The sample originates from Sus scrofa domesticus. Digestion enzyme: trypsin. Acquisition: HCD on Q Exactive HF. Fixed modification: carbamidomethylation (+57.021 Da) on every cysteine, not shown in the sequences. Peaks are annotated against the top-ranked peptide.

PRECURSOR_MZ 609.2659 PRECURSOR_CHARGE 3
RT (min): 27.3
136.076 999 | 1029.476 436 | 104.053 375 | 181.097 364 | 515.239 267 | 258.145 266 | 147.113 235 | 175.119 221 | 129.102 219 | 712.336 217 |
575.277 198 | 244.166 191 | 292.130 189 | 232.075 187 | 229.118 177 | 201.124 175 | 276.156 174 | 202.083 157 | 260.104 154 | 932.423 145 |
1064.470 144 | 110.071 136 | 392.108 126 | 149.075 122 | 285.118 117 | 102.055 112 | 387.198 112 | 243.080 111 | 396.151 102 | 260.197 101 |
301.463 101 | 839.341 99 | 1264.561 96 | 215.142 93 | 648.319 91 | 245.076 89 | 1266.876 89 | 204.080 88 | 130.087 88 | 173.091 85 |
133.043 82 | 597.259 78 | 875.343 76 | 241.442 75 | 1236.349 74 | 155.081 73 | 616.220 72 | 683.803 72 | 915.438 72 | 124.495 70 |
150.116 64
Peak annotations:
y1 +K 147.113
y2 +E 276.156
y5 +EKD 648.319
y9 1064.470
y10++ +E 597.259
y11 +A 1264.561
b2 +MQ 260.104
y1-H2O 129.102
y1-NH3 130.087
y2-H2O 258.145
y8-NH3 932.423
b2-NH3 243.080
imm(E) 102.055
imm(M) 104.053
First choice: MQNSTAEDETAEKDEK (confidence 0.90)
Modifications: none
Molecular formula: C71H116N20O34S
Mass error: +4.1 ppm
Matched intensity: 28%
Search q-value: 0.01
Residues the ladder does not order: M1-Q2, N3-T5, D8-A11, E12-D14